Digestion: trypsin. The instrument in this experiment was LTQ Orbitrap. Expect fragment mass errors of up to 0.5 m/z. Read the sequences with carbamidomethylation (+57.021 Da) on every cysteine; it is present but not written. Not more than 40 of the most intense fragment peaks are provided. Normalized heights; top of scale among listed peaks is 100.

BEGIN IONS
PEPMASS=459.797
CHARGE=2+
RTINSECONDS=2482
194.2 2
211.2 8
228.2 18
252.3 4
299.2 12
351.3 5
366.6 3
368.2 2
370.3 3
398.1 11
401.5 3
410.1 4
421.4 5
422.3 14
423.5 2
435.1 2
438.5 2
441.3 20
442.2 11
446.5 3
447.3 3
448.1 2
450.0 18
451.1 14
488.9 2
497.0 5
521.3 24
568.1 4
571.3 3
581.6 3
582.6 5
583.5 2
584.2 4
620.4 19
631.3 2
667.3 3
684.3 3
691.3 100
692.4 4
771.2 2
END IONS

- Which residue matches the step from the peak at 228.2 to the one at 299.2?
  A residue mass of 71.0, that of alanine (A), matches the observed gap of 71.0.

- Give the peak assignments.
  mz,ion
252.3,y2
351.3,y3
422.3,y4
521.3,y5
620.4,y6
691.3,y7
228.2,b2
299.2,b3
398.1,b4
667.3,b7
211.2,b2-NH3
692.4,y7 iso1

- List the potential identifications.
  VQAVVAVAR[Label:13C(6)]
Estimated probability: 99%

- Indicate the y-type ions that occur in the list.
  y2, y3, y4, y5, y6 and y7.

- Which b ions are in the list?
  b2, b3, b4 and b7.

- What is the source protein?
  Spectrin beta chain, non-erythrocytic 1 (Sptbn1, Q62261), residues 478 to 486.